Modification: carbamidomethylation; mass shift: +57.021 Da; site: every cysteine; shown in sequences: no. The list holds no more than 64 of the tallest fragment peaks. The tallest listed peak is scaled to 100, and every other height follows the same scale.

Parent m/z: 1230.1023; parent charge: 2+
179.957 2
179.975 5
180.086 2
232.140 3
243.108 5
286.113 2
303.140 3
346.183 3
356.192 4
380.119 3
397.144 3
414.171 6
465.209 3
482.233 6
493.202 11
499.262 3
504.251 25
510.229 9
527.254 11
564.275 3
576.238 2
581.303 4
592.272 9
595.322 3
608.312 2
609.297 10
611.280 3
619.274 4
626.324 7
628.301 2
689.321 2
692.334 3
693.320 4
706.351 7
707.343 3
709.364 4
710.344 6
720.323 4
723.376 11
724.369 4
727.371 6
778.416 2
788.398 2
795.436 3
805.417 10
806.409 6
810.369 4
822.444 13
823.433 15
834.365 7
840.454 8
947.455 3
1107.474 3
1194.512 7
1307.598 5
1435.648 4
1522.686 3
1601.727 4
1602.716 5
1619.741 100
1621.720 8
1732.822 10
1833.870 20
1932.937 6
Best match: GNNQLVTLPSGALSCINTDGTNGR - 0.99
Monoisotopic mass: 2458.1870 Da
Mass error: +1.2 ppm
Measured neutral mass: 2458.190 Da
Identified fragments: [(232.140, "y2"), (346.183, "y3"), (504.251, "y5"), (619.274, "y6"), (720.323, "y7"), (834.365, "y8"), (947.455, "y9"), (1107.474, "y10"), (1194.512, "y11"), (1307.598, "y12"), (1435.648, "y14"), (1522.686, "y15"), (1619.741, "y16"), (810.369, "y16^2"), (1732.822, "y17"), (1833.870, "y18"), (1932.937, "y19"), (286.113, "b3"), (414.171, "b4"), (527.254, "b5"), (626.324, "b6"), (727.371, "b7"), (840.454, "b8"), (1601.727, "y16-H2O"), (1602.716, "y16-NH3"), (397.144, "b4-NH3"), (510.229, "b5-NH3"), (608.312, "b6-H2O"), (609.297, "b6-NH3"), (709.364, "b7-H2O"), (710.344, "b7-NH3"), (822.444, "b8-H2O"), (823.433, "b8-NH3"), (499.262, "a5"), (243.108, "internal NQ"), (356.192, "internal NQL")]

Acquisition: Organism: Marchantia polymorpha. The study compares Marchantia polymorpha knock-down mutants of the FERONIA homolog (Mpfer-1) and the MARIS homolog (Mpmri-1) with wild-type Tak-1 and Tak-2 by transcriptomics and proteomics. It asks how these cell wall integrity components regulate defense and abscisic acid responses. Thalli with rhizoids ground, urea/DTT extraction, chloroform-methanol precipitation, trypsin digest; pooled library SCX StageTip fractionation; EASY-nLC 1200 C18 nanoLC, Q Exactive Plus, data-dependent Top15 HCD. The protease used was trypsin. These are HCD spectra acquired on Q Exactive Plus.